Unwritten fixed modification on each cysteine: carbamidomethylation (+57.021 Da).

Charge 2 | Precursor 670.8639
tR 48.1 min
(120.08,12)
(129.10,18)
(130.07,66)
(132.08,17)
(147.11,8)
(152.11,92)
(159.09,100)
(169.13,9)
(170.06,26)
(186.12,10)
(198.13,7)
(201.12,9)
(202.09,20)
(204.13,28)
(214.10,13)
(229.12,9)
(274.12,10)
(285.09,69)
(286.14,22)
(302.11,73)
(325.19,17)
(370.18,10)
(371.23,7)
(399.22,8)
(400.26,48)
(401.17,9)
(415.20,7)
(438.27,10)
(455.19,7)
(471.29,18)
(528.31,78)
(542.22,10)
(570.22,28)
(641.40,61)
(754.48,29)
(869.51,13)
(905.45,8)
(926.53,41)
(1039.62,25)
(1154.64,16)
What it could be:
  WDLGDILGAK[Crotonyl]GK: 0.99
Mods: crotonylation on K10 | Chemical formula: C62H97N15O18 | Calculated mass: 1339.7136 Da | Precursor mass error: -0.3 ppm | Cleavages seen: 11 of 11 | Organism: Escherichia coli | Observed mass: 1339.713 Da
Assignments:
- y1-H2O, 129.10
- y1, 147.11
- Imm-W, 159.09
- y2-H2O, 186.12
- DL-CO internal, 201.12
- y2, 204.13
- DL internal, 229.12
- a2, 274.12
- DLG internal, 286.14
- b2, 302.11
- GAK[Crotonyl] internal, 325.19
- LGDI internal, 399.22
- y3, 400.26
- DLGD internal, 401.17
- b3, 415.20
- LGAK[Crotonyl] internal, 438.27
- y4, 471.29
- y5, 528.31
- y6, 641.40
- y7, 754.48
- y8, 869.51
- y9, 926.53
- y10, 1039.62
- y11, 1154.64

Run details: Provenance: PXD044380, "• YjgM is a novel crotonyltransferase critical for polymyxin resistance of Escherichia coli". Organism of origin: Escherichia coli. Recorded for this sample: material: whole-cell protein; genotype: wild type; extract: crotonyl-lysine peptide enrichment. enzyme=trypsin. Fragment spectra were generated by HCD and measured on Q Exactive.